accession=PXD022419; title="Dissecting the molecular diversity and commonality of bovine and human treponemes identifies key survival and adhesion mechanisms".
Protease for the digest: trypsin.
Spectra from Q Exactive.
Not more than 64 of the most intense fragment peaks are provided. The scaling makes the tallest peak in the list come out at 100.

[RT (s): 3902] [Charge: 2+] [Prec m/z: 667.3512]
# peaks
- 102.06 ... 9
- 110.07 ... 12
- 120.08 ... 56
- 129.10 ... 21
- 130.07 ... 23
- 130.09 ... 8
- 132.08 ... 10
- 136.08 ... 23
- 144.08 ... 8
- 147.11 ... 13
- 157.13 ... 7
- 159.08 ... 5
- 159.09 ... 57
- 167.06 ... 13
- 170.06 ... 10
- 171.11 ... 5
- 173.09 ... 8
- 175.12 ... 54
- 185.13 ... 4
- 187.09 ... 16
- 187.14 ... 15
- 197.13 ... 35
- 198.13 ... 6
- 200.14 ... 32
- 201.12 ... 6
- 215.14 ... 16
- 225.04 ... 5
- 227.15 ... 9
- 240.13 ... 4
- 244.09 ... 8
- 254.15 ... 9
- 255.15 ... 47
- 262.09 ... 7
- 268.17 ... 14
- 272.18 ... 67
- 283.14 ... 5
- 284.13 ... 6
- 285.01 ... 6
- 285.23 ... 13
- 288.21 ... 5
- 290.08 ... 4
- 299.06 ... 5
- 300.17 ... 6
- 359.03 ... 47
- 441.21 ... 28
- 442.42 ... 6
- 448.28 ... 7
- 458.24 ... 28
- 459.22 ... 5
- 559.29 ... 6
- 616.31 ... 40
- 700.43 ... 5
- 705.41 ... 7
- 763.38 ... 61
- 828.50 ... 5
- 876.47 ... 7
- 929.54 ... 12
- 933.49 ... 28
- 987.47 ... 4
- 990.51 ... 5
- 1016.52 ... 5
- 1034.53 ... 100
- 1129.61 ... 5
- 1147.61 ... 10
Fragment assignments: 120.08 imm F | 159.08 int(TG) | 159.09 imm W | 171.11 int(GL) | 175.12 y1 | 187.14 int(LT-CO) | 197.13 int(LT-H2O) | 215.14 int(LT) | 272.18 a2 | 284.13 int(PAD) | 300.17 b2 | 441.21 y4-NH3 | 458.24 b4 | 559.29 y5 | 616.31 y6 | 763.38 y7 | 876.47 b8 | 933.49 y9 | 1016.52 y10-H2O | 1034.53 y10 | 1129.61 y11-H2O | 1147.61 y11
Sequence: WLTGLFGTPADR 99%
Chemical formula: C62H92N16O17; Theoretical neutral mass: 1332.6826 Da; Mass error: +3.9 ppm; Backbone bonds with an ion: 9 of 11; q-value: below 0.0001; Precursor neutral mass: 1332.688 Da; Residues the ladder does not order: P9-D11